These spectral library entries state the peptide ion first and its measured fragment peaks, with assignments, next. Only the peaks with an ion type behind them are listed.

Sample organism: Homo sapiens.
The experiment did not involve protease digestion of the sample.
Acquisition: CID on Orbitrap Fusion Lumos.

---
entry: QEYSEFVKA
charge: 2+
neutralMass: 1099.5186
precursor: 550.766
m_z: [201.123, 218.150, 228.170, 240.097, 258.108, 317.218, 404.144, 422.214, 464.285, 491.176, 497.729, 506.240, 542.251, 593.330, 619.236, 620.223, 680.360, 766.306, 767.291, 843.424, 865.371, 866.362, 883.385]
ab: [4, 51, 3, 4, 5, 11, 6, 11, 36, 6, 13, 11, 3, 22, 19, 3, 26, 34, 39, 35, 100, 84, 11]
ann: ["y2-NH3", "y2", "int VK", "b2-H2O", "b2", "y3", "b3-NH3", "y7(2+)", "y4", "b4-NH3", "b8-NH3(2+)", "b8(2+)", "precursor-NH3(2+)", "y5", "b5-H2O", "b5-NH3", "y6", "b6-H2O", "b6-NH3", "y7", "b7-H2O", "b7-NH3", "b7"]
Certainty: 99%